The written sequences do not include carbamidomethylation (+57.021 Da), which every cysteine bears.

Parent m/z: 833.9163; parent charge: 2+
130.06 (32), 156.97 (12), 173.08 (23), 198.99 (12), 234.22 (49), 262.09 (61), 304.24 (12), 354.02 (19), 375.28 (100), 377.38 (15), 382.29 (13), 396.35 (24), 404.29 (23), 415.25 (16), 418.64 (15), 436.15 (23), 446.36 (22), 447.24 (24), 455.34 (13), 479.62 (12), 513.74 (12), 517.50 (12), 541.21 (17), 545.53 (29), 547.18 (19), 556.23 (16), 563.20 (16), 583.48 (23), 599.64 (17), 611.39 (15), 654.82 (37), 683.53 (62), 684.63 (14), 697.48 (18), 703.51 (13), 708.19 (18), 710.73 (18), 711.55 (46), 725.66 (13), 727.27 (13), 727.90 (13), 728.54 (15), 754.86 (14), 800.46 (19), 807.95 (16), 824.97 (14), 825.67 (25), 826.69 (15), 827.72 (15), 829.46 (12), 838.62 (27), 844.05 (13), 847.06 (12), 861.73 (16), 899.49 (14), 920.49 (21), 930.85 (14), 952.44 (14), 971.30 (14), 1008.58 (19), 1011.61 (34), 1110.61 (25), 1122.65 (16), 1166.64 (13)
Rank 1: NFIAVNGLGAEYNER - firm
Elemental formula: C73H111N21O24; Explained intensity: 30%; Bonds covered: 7 of 14; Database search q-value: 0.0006; Order not fixed by the main ion series: N1-F2, G7-L8, G9-N13, E14-R15
Ion assignments: a2 = 234.22 | b2 = 262.09 | y2 = 304.24 | b3 = 375.28 | b4 = 446.36 | a5 = 517.50 | b5 = 545.53 | y11++ = 611.39 | y13++ = 703.51 | p-H2O++ = 824.97 | b8 = 829.46 | y7 = 838.62 | y9 = 1008.58 | y10 = 1122.65

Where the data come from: Species: Methylorubrum extorquens PA1. Conditions of this sample: strain: PA1; material: bacterial cells. The protein sample was treated with trypsin for digestion. Acquired on Orbitrap Fusion with HCD. MS2 resolution: low (0.5 m/z tolerance).